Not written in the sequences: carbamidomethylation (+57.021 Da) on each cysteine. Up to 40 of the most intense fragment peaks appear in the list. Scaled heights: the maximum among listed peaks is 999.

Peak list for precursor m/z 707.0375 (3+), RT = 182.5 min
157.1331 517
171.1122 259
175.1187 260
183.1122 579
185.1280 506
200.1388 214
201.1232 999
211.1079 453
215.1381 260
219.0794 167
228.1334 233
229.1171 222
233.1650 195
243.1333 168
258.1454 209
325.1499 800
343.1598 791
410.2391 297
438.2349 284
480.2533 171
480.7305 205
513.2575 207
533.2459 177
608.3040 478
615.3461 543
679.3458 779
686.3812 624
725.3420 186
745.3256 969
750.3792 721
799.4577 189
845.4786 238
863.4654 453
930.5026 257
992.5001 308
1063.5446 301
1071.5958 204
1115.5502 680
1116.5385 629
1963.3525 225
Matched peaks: [(201.1232, "a2"), (325.1499, "b3-H2O"), (343.1598, "b3"), (679.3458, "y6"), (750.3792, "y7"), (686.3812, "y7-CH4SO"), (615.3461, "y6-CH4SO"), (157.1331, "int LA-CO"), (185.1280, "int LA"), (608.3040, "y5"), (863.4654, "y8"), (211.1079, "b2-H2O"), (992.5001, "y9"), (1063.5446, "y10"), (438.2349, "b4-H2O"), (215.1381, "int TI"), (171.1122, "int IG"), (228.1334, "int NI"), (229.1171, "b2"), (200.1388, "int NI-CO"), (513.2575, "b5"), (725.3420, "b7-H2O"), (480.2533, "y4"), (243.1333, "int EL")]
Best hit: EVNIGETITVAELAAQM[Oxidation]SVK
Confidence in the match: 99%
PTMs: oxidation on M17
Theoretical neutral mass: 2118.0878 Da
Bond coverage: 10 of 19
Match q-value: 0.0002

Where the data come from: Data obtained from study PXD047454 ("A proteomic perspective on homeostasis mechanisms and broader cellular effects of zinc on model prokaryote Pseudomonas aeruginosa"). Taxon: Pseudomonas aeruginosa PAO1. Sample details: material: cells; medium: M9 minimal medium; time: 16 h (mid-log phase). Proteins were subjected to digestion with trypsin. The instrument in this experiment was Q Exactive.